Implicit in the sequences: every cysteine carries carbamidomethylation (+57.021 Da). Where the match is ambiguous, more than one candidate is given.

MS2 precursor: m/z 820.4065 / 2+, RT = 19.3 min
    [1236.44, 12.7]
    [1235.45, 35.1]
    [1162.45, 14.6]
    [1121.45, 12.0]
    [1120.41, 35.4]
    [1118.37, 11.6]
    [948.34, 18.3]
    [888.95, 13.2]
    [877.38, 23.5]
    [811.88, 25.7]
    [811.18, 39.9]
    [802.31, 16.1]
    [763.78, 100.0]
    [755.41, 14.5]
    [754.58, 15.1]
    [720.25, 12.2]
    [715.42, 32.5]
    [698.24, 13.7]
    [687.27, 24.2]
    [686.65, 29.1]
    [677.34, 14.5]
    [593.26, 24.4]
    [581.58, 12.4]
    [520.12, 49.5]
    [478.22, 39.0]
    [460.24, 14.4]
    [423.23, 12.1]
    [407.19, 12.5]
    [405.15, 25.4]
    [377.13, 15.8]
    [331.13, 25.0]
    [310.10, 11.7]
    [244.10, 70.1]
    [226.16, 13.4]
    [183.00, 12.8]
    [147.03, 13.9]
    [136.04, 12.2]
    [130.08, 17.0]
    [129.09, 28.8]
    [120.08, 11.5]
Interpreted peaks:
y1	147.03
y2	244.10
y3	331.13
y4	478.22
y5	593.26
y11	1120.41
y12	1235.45
y13++	687.27
y14++	715.42
y15++	763.78
b4	405.15
b5	520.12
b10	948.34
b12	1162.45
y1-H2O	129.09
y2-H2O	226.16
y4-H2O	460.24
a2	183.00
a4	377.13
y8 or b9	877.38
parent-H2O++	811.18
imm(F)	120.08
y11 isotope	1121.45
y12 isotope	1236.44
Suggested sequence: LPGHN[+0.9840]GSVNAVDFSPK
Match probability: 0.95
Modified residues: deamidation on N5; Matched intensity: 74%; Backbone bonds with an ion: 11 of 15; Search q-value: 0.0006; Measured neutral mass: 1638.798 Da; Stretches of unproven order: G6-A10

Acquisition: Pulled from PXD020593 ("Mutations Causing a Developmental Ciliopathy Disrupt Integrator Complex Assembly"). Organisms in this study: Drosophila melanogaster and Homo sapiens. The sample: strain: S2. Proteins were cut into peptides with trypsin. Instrument used: Orbitrap Fusion. Low-resolution MS/MS; allow 0.5 m/z on fragment masses.